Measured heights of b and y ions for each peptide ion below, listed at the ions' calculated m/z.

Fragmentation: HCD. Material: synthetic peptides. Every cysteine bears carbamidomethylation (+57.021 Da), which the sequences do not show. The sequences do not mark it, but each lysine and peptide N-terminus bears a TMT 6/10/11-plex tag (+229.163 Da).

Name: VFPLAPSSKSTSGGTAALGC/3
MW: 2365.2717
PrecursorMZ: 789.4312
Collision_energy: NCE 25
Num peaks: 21
179.048 48 y1
236.070 72 y2
329.239 4 b1
349.154 32 y3
420.191 11 y4
476.307 6 b2
649.297 4 y7
686.444 8 b4
693.431 20 b9 2+
736.948 7 b10 2+
757.481 39 b5
787.471 16 b11 2+
805.406 10 y15 2+
830.987 17 b12 2+
859.498 11 b13 2+
888.009 8 b14 2+
938.533 13 b15 2+
974.051 34 b16 2+
1009.570 100 b17 2+
1066.112 94 b18 2+
1094.623 39 b19 2+

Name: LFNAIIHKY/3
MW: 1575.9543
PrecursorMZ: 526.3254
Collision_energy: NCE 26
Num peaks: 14
338.703 51 y3 2+
395.245 29 y4 2+
451.787 3 y5 2+
490.323 3 b2
519.819 31 b7 2+
539.339 59 y2
604.366 15 b3
617.861 2 y8 2+
675.403 78 b4
676.398 100 y3
788.487 79 b5
789.482 73 y4
901.571 50 b6
902.566 23 y5

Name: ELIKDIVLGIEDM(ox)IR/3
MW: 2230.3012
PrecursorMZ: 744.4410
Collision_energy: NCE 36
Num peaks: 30
175.119 16 y1
288.203 3 y2
359.213 12 b1
435.238 10 y3
471.823 8 b4 2+
472.297 9 b2
529.337 100 b5 2+
550.265 4 y4
585.381 12 b3
585.879 39 b6 2+
635.413 48 b7 2+
679.308 2 y5
691.955 28 b8 2+
720.466 26 b9 2+
777.008 10 b10 2+
823.971 2 y12 2+
841.529 10 b11 2+
849.413 9 y7
880.513 2 y13 2+
899.042 34 b12 2+
937.055 2 y14 2+
962.498 8 y8
972.560 2 b13 2+
1029.102 3 b14 2+
1057.666 3 b5
1061.566 5 y9
1170.750 2 b6
1174.650 7 y10
1269.818 2 b7
1289.677 2 y11